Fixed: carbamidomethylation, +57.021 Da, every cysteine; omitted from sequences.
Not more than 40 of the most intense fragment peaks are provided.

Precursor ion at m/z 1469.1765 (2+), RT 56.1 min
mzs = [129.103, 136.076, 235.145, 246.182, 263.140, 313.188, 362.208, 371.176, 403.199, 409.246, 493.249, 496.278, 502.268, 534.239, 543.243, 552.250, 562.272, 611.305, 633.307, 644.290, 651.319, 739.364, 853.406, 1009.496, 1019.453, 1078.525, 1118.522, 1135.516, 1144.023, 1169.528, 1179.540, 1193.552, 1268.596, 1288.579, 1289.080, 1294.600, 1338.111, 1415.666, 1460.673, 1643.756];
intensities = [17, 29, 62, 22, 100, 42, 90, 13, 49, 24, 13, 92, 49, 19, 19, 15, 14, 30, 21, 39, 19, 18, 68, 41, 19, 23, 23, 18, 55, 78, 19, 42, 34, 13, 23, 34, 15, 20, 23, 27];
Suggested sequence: YVVMSAPSKDDTPMFVCGVNQDSYVK
Chance of being right: 99%
Modifications: only the fixed ones
Chemical formula: C128H197N31O42S3
Precursor mass error: -0.3 ppm
Intensity explained: 86%
Bonds covered: 18 of 25
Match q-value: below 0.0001
Order not fixed by the main ion series: Y1-V2, P7-D10, P13-M14, G18-V19, V25-K26
What each peak is: y2+ +VK (246.182) | y3+ +Y (409.246) | y4+ +S (496.278) | y5+ +D (611.305) | y6+ +Q (739.364) | y7+ +N (853.406) | y9+ +GV (1009.496) | y10+ +C (1169.528) | y11+ +V (1268.596) | y12+ +F (1415.666) | y14+ +PM (1643.756) | y20++ (1144.023) | y21++ +A (1179.540) | y23++ +MS (1288.579) | y24++ +V (1338.111) | b2+ +YV (263.140) | b3+ +V (362.208) | b4+ +M (493.249) | b6+ +SA (651.319) | b10+ (1078.525) | b11+ +D (1193.552) | b12+ +T (1294.600) | y1-H2O+ (129.103) | y20-NH3++ (1135.516) | b5-H2O+ (562.272) | b6-H2O+ (633.307) | a2+ (235.145) | parent-NH3++ (1460.673) | int(PSK) (313.188) | int(PSKDD) (543.243) | int(PSKDDT) (644.290) | imm(Y) (136.076) | y23++ M+1 (1289.080)

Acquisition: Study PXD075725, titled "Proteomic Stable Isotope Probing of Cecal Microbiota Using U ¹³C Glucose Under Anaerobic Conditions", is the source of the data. The peptides result from digestion with trypsin. Mass spectrometer Orbitrap Fusion Lumos, fragmentation HCD.